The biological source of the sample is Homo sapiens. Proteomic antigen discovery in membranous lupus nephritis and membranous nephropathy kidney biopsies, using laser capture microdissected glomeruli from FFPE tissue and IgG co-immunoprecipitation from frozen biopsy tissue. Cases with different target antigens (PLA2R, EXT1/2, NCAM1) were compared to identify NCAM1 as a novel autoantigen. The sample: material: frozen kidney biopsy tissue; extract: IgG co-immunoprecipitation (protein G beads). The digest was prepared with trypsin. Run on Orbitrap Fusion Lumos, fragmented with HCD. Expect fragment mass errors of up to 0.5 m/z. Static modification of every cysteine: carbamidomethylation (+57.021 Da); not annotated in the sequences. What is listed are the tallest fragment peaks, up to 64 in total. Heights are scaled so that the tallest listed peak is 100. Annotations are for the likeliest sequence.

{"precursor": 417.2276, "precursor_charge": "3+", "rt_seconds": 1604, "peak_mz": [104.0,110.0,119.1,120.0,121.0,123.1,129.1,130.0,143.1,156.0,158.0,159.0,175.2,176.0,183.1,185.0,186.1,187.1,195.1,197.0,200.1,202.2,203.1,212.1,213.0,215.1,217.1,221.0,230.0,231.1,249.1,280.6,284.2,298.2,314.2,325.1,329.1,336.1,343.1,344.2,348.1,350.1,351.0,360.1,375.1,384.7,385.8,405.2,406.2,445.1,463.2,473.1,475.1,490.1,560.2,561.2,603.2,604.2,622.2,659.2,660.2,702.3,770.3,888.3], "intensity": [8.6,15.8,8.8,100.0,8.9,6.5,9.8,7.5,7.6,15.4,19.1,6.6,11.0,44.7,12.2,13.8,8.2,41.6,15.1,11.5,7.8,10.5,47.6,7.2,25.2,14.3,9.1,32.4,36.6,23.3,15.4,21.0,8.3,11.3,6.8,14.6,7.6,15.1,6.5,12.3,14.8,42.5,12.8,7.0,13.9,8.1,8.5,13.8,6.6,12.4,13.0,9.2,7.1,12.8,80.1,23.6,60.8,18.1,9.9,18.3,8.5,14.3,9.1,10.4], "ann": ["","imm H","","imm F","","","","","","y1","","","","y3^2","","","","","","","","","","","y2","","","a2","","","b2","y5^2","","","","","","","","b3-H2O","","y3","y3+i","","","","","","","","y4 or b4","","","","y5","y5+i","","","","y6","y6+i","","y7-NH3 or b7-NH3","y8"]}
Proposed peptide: FTITQVPIHGH
Probability: 0.99
Chemical formula: C58H88N16O15
Precursor error: -0.4 ppm
Bonds covered: 7 of 10
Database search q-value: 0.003
From protein: FRAS1-related extracellular matrix protein 2 (FREM2, Q5SZK8)
Protein's organism: Homo sapiens
Observed mass: 1248.661 Da
Specificity: one end was not made by the enzyme
Stretches of unproven order: F1-T2, T4-Q5, P7-I8